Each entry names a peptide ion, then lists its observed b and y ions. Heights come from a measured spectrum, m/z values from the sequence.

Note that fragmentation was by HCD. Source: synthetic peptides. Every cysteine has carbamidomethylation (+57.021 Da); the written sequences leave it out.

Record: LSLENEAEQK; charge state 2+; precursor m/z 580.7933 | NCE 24
<pre>
147.113 = 333 <y1>
201.123 = 958 <b2>
275.171 = 238 <y2>
314.207 = 68 <b3>
404.214 = 250 <y3>
443.250 = 265 <b4>
475.251 = 373 <y4>
480.735 = 999 <y8^2>
524.251 = 350 <y9^2>
557.293 = 123 <b5>
604.294 = 254 <y5>
718.337 = 842 <y6>
757.373 = 63 <b7>
847.379 = 964 <y7>
960.463 = 961 <y8>
1014.474 = 71 <b9>
1047.495 = 659 <y9>
</pre>

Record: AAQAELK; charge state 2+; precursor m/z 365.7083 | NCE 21
<pre>
147.113 = 627 <y1>
260.197 = 999 <y2>
389.239 = 118 <y3>
471.220 = 72 <b5>
584.304 = 56 <b6>
</pre>

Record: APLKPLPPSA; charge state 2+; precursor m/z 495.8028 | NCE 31
<pre>
169.097 = 238 <b2>
177.087 = 25 <y2>
274.140 = 492 <y3>
282.181 = 122 <b3>
359.237 = 495 <b7^2>
371.193 = 999 <y4>
407.763 = 200 <b8^2>
410.276 = 110 <b4>
451.279 = 175 <b9^2>
460.284 = 244 <y9^2>
507.329 = 200 <b5>
581.329 = 103 <y6>
620.413 = 693 <b6>
709.424 = 142 <y7>
717.466 = 260 <b7>
822.508 = 225 <y8>
901.551 = 37 <b9>
919.561 = 57 <y9>
</pre>

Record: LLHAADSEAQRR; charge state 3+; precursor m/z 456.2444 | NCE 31
<pre>
175.119 = 86 <y1>
227.175 = 38 <b2>
265.662 = 80 <y4^2>
364.234 = 149 <b3>
373.699 = 356 <y6^2>
466.731 = 185 <y8^2>
502.249 = 999 <y9^2>
570.779 = 804 <y10^2>
627.321 = 121 <y11^2>
</pre>

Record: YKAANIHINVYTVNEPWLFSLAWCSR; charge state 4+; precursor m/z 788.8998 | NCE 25
<pre>
175.119 = 78 <y1>
262.151 = 112 <y2>
292.166 = 36 <b2>
396.695 = 25 <y6^2>
422.182 = 310 <y3>
440.211 = 27 <y7^2>
513.745 = 73 <y8^2>
562.814 = 38 <b10^2>
570.287 = 49 <y9^2>
577.634 = 134 <b15^3>
608.261 = 885 <y4>
609.984 = 175 <b16^3>
644.346 = 50 <b11^2>
672.011 = 144 <b17^3>
679.298 = 999 <y5>
694.870 = 100 <b12^2>
709.706 = 188 <b18^3>
711.853 = 155 <y11^2>
744.404 = 176 <b13^2>
758.728 = 72 <b19^3>
787.739 = 35 <b20^3>
792.382 = 338 <y6>
798.426 = 32 <b7>
801.425 = 174 <b14^2>
849.113 = 26 <b22^3>
865.947 = 828 <b15^2>
879.414 = 564 <y7>
914.473 = 138 <b16^2>
1007.513 = 358 <b17^2>
1026.483 = 590 <y8>
1064.055 = 115 <b18^2>
1137.589 = 33 <b19^2>
1139.567 = 136 <y9>
1273.166 = 34 <b22^2>
1422.699 = 47 <y11>
</pre>

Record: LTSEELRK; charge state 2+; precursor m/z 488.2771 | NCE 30
<pre>
147.113 = 141 <y1>
215.139 = 361 <b2>
303.214 = 37 <y2>
381.211 = 326 <y6^2>
416.298 = 79 <y3>
431.214 = 29 <b4>
431.735 = 511 <y7^2>
545.341 = 108 <y4>
673.340 = 26 <b6>
674.383 = 155 <y5>
761.415 = 999 <y6>
829.441 = 30 <b7>
862.463 = 350 <y7>
</pre>

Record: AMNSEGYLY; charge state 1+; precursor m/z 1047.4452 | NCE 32
<pre>
182.081 = 90 <y1>
203.085 = 842 <b2>
295.165 = 631 <y2>
317.128 = 999 <b3>
404.160 = 601 <b4>
533.202 = 500 <b5>
590.224 = 356 <b6>
753.287 = 439 <b7>
866.371 = 116 <b8>
</pre>

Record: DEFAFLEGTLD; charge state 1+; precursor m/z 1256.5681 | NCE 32
<pre>
245.077 = 358 <b2>
247.129 = 85 <y2>
392.145 = 867 <b3>
405.198 = 27 <y4>
463.182 = 999 <b4>
534.241 = 50 <y5>
610.251 = 416 <b5>
647.325 = 53 <y6>
723.335 = 167 <b6>
794.393 = 13 <y7>
852.377 = 60 <b7>
909.399 = 14 <b8>
1010.447 = 10 <b9>
</pre>

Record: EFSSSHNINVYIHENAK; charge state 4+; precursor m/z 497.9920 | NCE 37
<pre>
147.113 = 193 <y1>
218.150 = 104 <y2>
277.118 = 29 <b2>
299.651 = 525 <y5^2>
332.193 = 351 <y3>
356.193 = 138 <y6^2>
437.725 = 126 <y7^2>
461.235 = 419 <y4>
484.585 = 83 <y12^3>
487.259 = 51 <y8^2>
513.595 = 41 <y13^3>
542.606 = 34 <y14^3>
544.280 = 47 <y9^2>
571.617 = 42 <y15^3>
591.273 = 20 <b15^3>
598.294 = 999 <y5>
600.822 = 15 <y10^2>
657.844 = 22 <y11^2>
696.333 = 14 <b12^2>
711.378 = 414 <y6>
726.373 = 17 <y12^2>
769.889 = 13 <y13^2>
813.405 = 7 <y14^2>
874.442 = 283 <y7>
973.510 = 53 <y8>
1016.443 = 8 <b9>
1087.553 = 62 <y9>
1200.637 = 9 <y10>
1314.680 = 8 <y11>
</pre>